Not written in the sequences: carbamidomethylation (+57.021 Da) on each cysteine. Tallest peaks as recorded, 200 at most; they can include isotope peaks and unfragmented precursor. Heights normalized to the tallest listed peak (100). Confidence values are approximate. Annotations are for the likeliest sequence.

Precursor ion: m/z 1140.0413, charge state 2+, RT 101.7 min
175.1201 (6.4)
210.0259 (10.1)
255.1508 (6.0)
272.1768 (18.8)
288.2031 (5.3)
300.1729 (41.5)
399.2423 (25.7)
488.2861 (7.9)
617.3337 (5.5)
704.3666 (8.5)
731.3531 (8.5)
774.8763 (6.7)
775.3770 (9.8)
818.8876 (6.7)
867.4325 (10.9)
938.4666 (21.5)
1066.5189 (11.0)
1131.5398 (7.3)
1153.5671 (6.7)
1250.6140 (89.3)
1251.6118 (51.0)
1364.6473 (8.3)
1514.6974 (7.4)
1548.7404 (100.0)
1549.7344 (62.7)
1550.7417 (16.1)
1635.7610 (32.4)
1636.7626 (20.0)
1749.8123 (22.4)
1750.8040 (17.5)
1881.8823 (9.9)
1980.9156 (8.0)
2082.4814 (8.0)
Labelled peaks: y1 175.1201 | y2 288.2031 | y4 488.2861 | y5 617.3337 | y6 704.3666 | y7 867.4325 | y8 938.4666 | y10 1066.5189 | y11 1153.5671 | y12 1250.6140 | y13 1364.6473 | y15 1548.7404 | y15^2 774.8763 | y16 1635.7610 | y17 1749.8123 | b2 300.1729 | b3 399.2423 | b6 731.3531 | a2 272.1768 | prec-NH3^2 1131.5398 | y15^2 iso1 775.3770 | y12 iso1 1251.6118 | y15 iso1 1549.7344 | y15 iso2 1550.7417 | y16 iso1 1636.7626 | y17 iso1 1750.8040
Top candidate: WLVMNSPSNPSGAAYSEAELR (confident)
Matched intensity: 92%

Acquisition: Digestion protease: trypsin. The mass spectrometer used for acquisition was Q Exactive.